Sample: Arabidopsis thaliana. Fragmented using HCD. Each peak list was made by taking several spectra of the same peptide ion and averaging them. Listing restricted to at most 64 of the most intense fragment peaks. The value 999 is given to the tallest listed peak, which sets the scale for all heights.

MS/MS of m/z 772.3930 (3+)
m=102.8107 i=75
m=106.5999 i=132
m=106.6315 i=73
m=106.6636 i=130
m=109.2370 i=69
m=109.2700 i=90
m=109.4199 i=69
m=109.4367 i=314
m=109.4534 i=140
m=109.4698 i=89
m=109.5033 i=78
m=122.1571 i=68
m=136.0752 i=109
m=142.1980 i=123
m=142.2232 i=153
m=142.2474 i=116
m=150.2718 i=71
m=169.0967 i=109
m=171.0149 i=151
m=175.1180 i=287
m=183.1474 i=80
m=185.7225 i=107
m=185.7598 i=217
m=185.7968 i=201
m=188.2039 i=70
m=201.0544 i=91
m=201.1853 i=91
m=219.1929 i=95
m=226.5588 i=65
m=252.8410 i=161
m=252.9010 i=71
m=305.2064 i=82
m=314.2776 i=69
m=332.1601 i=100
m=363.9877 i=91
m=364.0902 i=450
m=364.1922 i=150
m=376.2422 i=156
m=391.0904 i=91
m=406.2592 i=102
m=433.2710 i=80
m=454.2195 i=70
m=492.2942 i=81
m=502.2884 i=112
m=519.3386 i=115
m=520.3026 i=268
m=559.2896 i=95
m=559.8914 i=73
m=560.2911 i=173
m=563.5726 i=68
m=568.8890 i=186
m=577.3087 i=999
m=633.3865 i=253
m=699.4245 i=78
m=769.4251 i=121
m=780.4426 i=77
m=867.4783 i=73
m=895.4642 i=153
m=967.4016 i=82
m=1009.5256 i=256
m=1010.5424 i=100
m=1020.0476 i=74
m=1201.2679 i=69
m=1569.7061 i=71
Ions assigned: y1+ +R (175.1180), y5+ (577.3087), y8+ +C(+57.02)DD (967.4016), b1+ +(+304.21)-A (376.2422), b2+ +G (433.2710), b3+ +S (520.3026), b4+ +I (633.3865), b5+ +F (780.4426), b7+ +DN (1009.5256), y5-NH3+ (560.2911), b3-H2O+ (502.2884), internal-PAY (332.1601), internal-C(+57.02)DD (391.0904), imm Y (136.0752), b7+ 13C (1010.5424)
Rank 1: (+304.21)-AGSIFDNILIC(+57.02)DDPAYAR
Posterior probability: 99%
Calculated mass: 2314.1570 Da
Explained intensity: 36%
Bonds covered: 9 of 17
Organism: Arabidopsis thaliana